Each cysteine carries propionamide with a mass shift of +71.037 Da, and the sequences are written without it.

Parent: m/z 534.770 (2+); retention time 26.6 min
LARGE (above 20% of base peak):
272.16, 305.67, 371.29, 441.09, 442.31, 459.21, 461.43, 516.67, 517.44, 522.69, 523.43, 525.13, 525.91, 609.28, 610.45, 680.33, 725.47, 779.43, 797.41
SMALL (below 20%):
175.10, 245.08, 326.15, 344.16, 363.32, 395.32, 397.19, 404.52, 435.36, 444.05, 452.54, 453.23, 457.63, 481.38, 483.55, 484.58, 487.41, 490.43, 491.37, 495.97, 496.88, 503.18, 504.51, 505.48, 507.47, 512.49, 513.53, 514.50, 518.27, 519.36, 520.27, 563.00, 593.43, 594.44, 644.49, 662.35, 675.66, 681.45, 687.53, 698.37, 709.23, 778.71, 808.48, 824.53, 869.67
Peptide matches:
1. EDVDPAAVPR	99%
Modified residues: none
Chemical formula: C45H73N13O17
Intensity explained: 57%
Bond coverage: 6 of 9
Specificity: one end was not made by the enzyme
Peak identities: {"y1": 175.10, "b2": 245.08, "y2": 272.16, "y6²⁺": 305.67, "b3-H2O": 326.15, "b3": 344.16, "y7²⁺": 363.32, "y3": 371.29, "b4": 459.21, "y9-H2O²⁺": 461.43, "precursor-H2O²⁺": 525.91, "y6-NH3": 593.43, "y6-NH3 13C": 594.44, "b6-H2O": 609.28, "y6": 610.45, "b7-H2O": 680.33, "b7-H2O 13C": 681.45, "b7": 698.37, "y7": 725.47, "b8-H2O": 779.43, "b8": 797.41, "y8": 824.53}

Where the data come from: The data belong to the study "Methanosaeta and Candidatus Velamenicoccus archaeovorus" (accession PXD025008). The sample: run type: fraction series; organism: Methanosaeta and Candidatus Velamenicoccus archaeovorus (enrichment culture); material: cells; medium: methanogenic medium with limonene as carbon source; fraction: gel slice 10. The digestion used trypsin. Acquisition: CID on LTQ Orbitrap Velos. Fragment m/z values are accurate only to about 0.5.